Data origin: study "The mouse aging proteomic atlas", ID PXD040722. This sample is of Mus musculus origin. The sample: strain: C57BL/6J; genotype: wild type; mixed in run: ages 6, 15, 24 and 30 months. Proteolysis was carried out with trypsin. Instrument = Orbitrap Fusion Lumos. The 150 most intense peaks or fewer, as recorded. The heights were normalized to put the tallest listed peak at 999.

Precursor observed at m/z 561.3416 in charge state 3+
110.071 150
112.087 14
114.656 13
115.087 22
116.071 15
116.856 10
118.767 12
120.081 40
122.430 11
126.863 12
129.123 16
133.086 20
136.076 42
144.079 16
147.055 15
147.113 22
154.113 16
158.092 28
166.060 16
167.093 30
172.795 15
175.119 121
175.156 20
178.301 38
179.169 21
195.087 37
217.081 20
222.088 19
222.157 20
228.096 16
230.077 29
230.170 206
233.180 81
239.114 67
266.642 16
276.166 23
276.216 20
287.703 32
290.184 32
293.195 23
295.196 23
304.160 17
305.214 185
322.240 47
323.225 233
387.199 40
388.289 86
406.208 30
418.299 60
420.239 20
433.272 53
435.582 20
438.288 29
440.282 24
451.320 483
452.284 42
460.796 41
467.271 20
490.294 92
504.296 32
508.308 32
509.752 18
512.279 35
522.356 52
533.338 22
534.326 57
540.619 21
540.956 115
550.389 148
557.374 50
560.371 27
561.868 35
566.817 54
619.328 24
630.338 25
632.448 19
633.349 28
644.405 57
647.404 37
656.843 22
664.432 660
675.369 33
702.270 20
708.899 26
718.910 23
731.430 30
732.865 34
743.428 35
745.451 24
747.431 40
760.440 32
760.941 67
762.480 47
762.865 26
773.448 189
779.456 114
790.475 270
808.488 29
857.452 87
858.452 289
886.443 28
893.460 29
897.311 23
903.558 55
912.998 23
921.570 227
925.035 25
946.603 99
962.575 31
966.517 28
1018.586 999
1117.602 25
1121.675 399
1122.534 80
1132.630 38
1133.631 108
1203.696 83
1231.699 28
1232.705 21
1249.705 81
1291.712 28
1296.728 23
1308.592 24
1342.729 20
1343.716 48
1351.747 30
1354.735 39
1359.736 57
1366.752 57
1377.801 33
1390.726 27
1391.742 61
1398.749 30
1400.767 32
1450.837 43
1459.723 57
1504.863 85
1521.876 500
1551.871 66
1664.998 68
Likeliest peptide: [TMTpro]-LRSEIDNVK[TMTpro], probability 99%
Elemental formula: C61[13C]14H130N16[15N]4O22 | Calculated monoisotopic mass: 1681.0020 Da | Error: +0.6 ppm | Matched intensity: 38% | Residues the ladder does not order: S3-E4
Explained peaks:
451.320 → y1 +K[TMTpro]
550.389 → y2 +V
664.432 → y3 +N
779.456 → y4 +D
418.299 → b1 +[TMTpro]-L
287.703 → b2++ +R
790.475 → b4 +SE
903.558 → b5 +I
452.284 → b5++
1018.586 → b6 +D
1132.630 → b7 +N
566.817 → b7++
1231.699 → b8 +V
647.404 → y3-NH3
557.374 → b2-NH3
644.405 → b3-NH3
773.448 → b4-NH3
762.480 → a4
1203.696 → a8
112.087 → immonium R-NH3
305.214 → whole tag
1232.705 → b8 isotope